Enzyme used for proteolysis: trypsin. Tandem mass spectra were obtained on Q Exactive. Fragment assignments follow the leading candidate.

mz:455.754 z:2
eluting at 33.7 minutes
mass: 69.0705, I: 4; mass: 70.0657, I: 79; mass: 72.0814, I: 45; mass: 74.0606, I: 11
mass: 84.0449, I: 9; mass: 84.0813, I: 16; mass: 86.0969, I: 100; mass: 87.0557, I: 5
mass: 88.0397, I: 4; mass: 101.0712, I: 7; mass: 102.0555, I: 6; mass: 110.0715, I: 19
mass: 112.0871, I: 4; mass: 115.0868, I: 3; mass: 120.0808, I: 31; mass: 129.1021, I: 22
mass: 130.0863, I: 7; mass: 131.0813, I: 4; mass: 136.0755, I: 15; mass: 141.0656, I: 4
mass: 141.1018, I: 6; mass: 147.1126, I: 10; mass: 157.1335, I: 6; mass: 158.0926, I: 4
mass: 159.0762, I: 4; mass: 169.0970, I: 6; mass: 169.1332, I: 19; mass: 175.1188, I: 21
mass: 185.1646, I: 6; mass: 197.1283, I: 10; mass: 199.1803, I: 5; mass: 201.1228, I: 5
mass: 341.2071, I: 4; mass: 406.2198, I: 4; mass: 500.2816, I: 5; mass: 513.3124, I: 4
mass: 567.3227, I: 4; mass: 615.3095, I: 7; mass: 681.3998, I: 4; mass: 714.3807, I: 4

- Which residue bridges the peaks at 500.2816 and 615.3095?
  It works out to 115.0279, which fits aspartate (D) (residue mass 115.0269).

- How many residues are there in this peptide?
  It contains 8 residues.

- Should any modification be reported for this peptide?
  No modifications to list.

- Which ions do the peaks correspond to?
  175.1188 [y1] | 500.2816 [y4] | 615.3095 [y5] | 714.3807 [y6] | 406.2198 [y7^2] | 197.1283 [b2] | 158.0926 [y1-17] | 169.1332 [a2] | 70.0657 [imm. P] | 72.0814 [imm. V] | 86.0969 [imm. L/I] | 88.0397 [imm. D] | 112.0871 [imm. R-17]

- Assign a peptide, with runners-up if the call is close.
  1) VPVDLPDR | firm, 99%

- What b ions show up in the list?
  b2.

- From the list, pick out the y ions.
  y1, y4, y5, y6 and y7.